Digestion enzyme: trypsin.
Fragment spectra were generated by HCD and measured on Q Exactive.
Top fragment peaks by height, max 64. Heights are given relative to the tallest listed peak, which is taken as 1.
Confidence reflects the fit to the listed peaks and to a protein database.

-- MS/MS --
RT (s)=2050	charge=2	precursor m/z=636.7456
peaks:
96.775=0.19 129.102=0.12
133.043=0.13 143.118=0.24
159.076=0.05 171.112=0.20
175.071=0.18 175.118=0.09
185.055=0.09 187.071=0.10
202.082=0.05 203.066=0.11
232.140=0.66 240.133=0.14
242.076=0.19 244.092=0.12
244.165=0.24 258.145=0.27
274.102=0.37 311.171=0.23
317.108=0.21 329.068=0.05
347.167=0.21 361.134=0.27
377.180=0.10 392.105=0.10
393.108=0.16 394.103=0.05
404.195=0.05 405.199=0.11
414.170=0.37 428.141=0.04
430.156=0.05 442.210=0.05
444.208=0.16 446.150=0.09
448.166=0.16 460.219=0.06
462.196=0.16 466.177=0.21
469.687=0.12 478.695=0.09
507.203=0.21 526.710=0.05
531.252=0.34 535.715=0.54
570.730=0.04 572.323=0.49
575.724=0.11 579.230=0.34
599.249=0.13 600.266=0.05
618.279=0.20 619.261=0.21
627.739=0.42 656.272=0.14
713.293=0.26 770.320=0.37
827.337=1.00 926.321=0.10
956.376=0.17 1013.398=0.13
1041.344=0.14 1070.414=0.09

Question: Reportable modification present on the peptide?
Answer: No modification to report.

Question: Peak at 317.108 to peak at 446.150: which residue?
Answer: A gap of 129.042 fits glutamate (E), residue mass 129.043.

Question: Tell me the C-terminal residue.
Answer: Arginine (R).

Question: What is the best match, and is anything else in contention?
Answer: DSGGEGGGGHDDGR [99%]

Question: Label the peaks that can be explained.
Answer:
159.076 → GE-CO internal
175.071 → a2
175.118 → y1
185.055 → b2-H2O
187.071 → GE internal
202.082 → SGG internal
203.066 → b2
232.140 → y2
242.076 → b3-H2O
244.092 → GGE internal
317.108 → b4
347.167 → y3
414.170 → y9 2+
428.141 → b5-H2O
446.150 → b5
462.196 → y4
469.687 → y10-H2O 2+
478.695 → y10 2+
507.203 → y11 2+
526.710 → y12-H2O 2+
535.715 → y12 2+
579.230 → y13 2+
599.249 → y5
627.739 → precursor-H2O 2+
656.272 → y6
713.293 → y7
770.320 → y8
827.337 → y9
926.321 → b11
956.376 → y10
1013.398 → y11
1041.344 → b12
1070.414 → y12

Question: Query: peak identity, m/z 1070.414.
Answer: For m/z 1070.414, the assignment is y12: the last 12 residues (GGEGGGGHDDGR), charge 1+.